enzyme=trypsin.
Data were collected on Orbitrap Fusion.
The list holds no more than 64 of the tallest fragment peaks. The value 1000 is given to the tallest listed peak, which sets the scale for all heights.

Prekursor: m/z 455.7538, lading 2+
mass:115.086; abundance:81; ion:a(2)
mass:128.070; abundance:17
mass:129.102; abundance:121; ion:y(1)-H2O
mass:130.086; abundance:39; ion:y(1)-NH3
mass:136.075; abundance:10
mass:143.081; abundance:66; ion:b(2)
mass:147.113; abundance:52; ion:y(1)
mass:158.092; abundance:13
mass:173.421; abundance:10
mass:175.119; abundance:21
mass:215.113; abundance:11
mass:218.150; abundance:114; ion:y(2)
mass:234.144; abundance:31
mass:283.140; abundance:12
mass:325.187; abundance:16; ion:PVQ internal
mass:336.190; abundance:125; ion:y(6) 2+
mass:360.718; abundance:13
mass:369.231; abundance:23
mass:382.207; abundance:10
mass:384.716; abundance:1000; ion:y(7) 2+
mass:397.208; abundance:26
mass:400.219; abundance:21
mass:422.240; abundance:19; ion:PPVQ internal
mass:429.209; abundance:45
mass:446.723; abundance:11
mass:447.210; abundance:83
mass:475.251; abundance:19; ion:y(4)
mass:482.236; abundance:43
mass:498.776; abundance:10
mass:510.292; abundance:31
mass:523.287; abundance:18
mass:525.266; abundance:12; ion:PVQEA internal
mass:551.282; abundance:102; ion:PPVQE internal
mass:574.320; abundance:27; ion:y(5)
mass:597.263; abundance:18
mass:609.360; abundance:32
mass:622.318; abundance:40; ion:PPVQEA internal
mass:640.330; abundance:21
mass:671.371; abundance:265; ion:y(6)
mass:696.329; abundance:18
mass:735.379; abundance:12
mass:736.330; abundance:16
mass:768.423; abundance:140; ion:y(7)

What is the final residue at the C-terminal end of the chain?
Lysine, K.

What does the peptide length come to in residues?
It contains 9 residues.

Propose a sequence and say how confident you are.
* AAPPVQEAK (99%)

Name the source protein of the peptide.
Translation initiation factor IF-2 (CLOSTASPAR_03904, C0D3R3, [Clostridium] asparagiforme), residues 62 to 70.

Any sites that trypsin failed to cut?
No missed cleavages.

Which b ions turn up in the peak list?
b2.

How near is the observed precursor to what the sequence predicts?
The expected m/z is 455.7533, making the error +1.2 ppm.